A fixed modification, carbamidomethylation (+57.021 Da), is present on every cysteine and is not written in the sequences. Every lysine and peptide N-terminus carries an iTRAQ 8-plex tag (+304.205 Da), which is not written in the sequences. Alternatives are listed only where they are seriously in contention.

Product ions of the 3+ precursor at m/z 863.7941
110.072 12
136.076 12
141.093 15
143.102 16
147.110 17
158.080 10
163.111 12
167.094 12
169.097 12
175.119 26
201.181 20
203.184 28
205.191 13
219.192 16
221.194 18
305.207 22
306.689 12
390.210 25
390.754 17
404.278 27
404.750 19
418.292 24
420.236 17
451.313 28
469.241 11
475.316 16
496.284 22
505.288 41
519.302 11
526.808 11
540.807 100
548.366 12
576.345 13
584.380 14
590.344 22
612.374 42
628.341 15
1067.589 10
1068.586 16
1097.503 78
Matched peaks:
540.807	b8++
1097.503	y9
612.374	b3
505.288	b7++
175.119	y1
390.210	y3
418.292	b1
590.344	b9++
496.284	b7-H2O++
404.750	b5++
475.316	b2
584.380	a3
169.097	internal PA
306.689	b3++
110.072	immonium H
136.076	immonium Y
469.241	internal PVSNA
Peptide: LGHPVSNAVITVPAYFNDSQR
How sure: secure, 99%
Mods: only the fixed ones | Precursor error: -1.9 ppm | Backbone bonds with an ion: 10 of 20 | Measured neutral mass: 2588.360 Da | Termini: one end was not made by the enzyme | Order taken from the database: P4-V5, S6-N7, I10-V12, P13-D18, S19-Q20

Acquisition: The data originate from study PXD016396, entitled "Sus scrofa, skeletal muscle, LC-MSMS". The sample comes from Sus scrofa domesticus. Recorded for this sample: run type: fraction series; strain: Duroc x Landrace x Large White crossbred; material: longissimus dorsi skeletal muscle; multiplexed diets: control (1.31% lysine), lysine deficiency (0.83% lysine), lysine rescue, pooled reference; fraction: 12. The sample was digested using trypsin. Setup: Orbitrap Fusion, HCD.